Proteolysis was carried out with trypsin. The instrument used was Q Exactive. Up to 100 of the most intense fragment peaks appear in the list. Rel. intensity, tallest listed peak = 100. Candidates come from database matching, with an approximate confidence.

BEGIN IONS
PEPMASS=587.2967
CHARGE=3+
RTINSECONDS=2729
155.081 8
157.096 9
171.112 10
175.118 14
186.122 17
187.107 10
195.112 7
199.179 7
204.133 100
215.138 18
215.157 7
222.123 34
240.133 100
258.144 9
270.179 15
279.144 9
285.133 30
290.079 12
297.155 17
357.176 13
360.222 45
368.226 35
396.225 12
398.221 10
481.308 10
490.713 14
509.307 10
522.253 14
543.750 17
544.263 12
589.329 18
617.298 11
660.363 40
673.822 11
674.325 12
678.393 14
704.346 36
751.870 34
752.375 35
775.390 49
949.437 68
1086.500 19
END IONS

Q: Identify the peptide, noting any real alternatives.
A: EKGVLFHC[Propionamide]DATQGVGK [probable, 90%]

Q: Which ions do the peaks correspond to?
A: 157.096 = internal-GV, 186.122 = y2-H2O, 187.107 = y2-NH3, 204.133 = y2, 240.133 = b2-H2O, 258.144 = b2, 270.179 = internal-GVL, 285.133 = internal-FH, 290.079 = internal-C[Propionamide]D, 297.155 = b3-H2O, 360.222 = y4, 396.225 = b4-H2O, 509.307 = b5-H2O, 543.750 = y10^2+, 589.329 = y6, 660.363 = y7, 673.822 = y12^2+, 674.325 = y12^2+ isotope, 751.870 = y14^2+, 752.375 = y14^2+ isotope, 775.390 = y8, 949.437 = y9, 1086.500 = y10

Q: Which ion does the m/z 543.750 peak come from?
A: It is y10^2+ at m/z 543.750: the last 10 residues (HCDATQGVGK), charge 2+.